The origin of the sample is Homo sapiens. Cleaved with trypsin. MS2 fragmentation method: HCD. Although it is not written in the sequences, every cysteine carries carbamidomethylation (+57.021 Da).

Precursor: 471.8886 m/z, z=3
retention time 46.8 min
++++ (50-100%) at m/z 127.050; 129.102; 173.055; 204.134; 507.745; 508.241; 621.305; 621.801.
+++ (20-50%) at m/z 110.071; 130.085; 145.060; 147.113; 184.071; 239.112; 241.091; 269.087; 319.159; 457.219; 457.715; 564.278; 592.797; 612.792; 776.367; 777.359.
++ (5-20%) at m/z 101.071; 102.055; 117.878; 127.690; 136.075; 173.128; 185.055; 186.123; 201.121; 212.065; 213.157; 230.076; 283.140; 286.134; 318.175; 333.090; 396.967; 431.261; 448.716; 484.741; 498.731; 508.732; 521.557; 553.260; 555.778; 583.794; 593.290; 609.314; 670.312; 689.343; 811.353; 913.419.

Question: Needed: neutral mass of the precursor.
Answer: The m/z less the proton mass (1.00728), all multiplied by 3, is 1412.644 Da.

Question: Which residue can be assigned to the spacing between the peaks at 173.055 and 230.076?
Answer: gap=57.021; residue=glycine (G); residue mass=57.021

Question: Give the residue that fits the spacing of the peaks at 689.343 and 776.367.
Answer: That is a gap of 87.024, so it matches serine (S) (residue mass 87.032).

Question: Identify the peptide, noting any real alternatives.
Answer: GDGGITHSEEINGK
Confidence: high
Competing matches: none found

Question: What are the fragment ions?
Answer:
102.055,Imm-E
110.071,Imm-H
129.102,y1-H2O
130.085,y1-NH3
145.060,a2
147.113,y1
173.055,b2
186.123,y2-H2O
204.134,y2
212.065,b3-H2O
230.076,b3
239.112,TH internal
269.087,b4-H2O
318.175,y3
431.261,y4
457.219,y8 2+
498.731,y9-H2O 2+
507.745,y9 2+
555.778,y10-NH3 2+
564.278,y10 2+
583.794,y11-H2O 2+
592.797,y11 2+
612.792,y12-NH3 2+
621.305,y12 2+
670.312,y13-NH3 2+
689.343,y6
776.367,y7
913.419,y8